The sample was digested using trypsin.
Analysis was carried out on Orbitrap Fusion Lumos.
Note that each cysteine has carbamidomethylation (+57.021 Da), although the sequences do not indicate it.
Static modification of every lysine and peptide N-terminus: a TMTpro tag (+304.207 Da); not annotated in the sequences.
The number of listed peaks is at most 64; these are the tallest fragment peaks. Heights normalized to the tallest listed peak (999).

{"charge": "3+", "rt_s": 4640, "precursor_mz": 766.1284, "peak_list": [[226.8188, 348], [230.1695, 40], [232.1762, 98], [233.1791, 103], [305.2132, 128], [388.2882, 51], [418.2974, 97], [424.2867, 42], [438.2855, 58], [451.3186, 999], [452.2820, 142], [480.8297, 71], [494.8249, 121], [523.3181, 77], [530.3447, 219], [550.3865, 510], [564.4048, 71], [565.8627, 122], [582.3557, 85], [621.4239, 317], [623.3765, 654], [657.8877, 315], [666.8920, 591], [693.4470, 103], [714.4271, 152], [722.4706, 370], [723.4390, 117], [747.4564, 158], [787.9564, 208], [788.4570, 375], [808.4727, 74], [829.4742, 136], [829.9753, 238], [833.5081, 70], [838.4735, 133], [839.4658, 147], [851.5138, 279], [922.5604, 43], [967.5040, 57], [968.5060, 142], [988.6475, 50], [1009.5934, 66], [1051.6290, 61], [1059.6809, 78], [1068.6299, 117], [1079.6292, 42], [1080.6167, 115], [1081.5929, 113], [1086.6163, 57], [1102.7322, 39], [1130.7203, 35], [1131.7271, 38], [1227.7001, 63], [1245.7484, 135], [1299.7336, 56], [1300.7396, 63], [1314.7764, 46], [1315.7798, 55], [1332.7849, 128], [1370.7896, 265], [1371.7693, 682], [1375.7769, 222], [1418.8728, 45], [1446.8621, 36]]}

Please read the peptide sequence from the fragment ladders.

Precursor at m/z 766.1284 and 3+, hence neutral mass 2295.363 Da.

y series, C-terminal residue first, counted from water plus a proton (19.018):
y1 451.3186: +432.3008 = K(+304.21)
y2 550.3865: +99.0679 = V
y3 621.4239: +71.0374 = A
y4 722.4706: +101.0467 = T
y5 851.5138: +129.0432 = E
y7 1051.6290: +200.1152 = a gap (could be L/I + S, or T + V, in either order)
The last y ion falls 1244.74 short of MH+, which corresponds to an unread stretch

b ladder from the N-terminus, baseline proton = 1.007:
b? 988.6475: +987.6402 = an unread stretch
b? 1059.6809: +71.0334 = A
b? 1130.7203: +71.0394 = A
b? 1245.7484: +115.0281 = D
b? 1332.7849: +87.0365 = S

Given the precursor mass, the b ion at 1332.7849 and the y ion at 851.5138 break bonds that are 113.08 apart: L/I

Sequence with mass gaps: [987.6402 Da]AADSLETAVK. Each L may be isoleucine.

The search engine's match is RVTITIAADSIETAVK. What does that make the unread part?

[TMTpro]-RVTITI weighs 987.640, for the gap of 987.6402.
Whole peptide: calculated 2295.366 Da, measured 2295.363.

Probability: 99%
Labelled peaks:
305.2132,tag ion
438.2855,b5(2+)
451.3186,y1
494.8249,b6(2+)
530.3447,b7(2+)
550.3865,y2
565.8627,b8(2+)
621.4239,y3
623.3765,b9(2+)
657.8877,b10-H2O(2+)
666.8920,b10(2+)
714.4271,b11-H2O(2+)
722.4706,y4
723.4390,b11(2+)
787.9564,b12(2+)
788.4570,b12(2+) 13C
829.4742,b13-H2O(2+)
829.9753,b13-H2O(2+) 13C
833.5081,y5-H2O
838.4735,b13(2+)
851.5138,y5
988.6475,b6
1051.6290,y7
1059.6809,b7
1130.7203,b8
1131.7271,b8 13C
1245.7484,b9
1314.7764,b10-H2O
1315.7798,b10-H2O 13C
1332.7849,b10
Probably mixed in: FASLDELK [z=2] - b2 523.3181, y2 564.4048, y3 693.4470, y4 808.4727, b6 967.5040, y7 1079.6292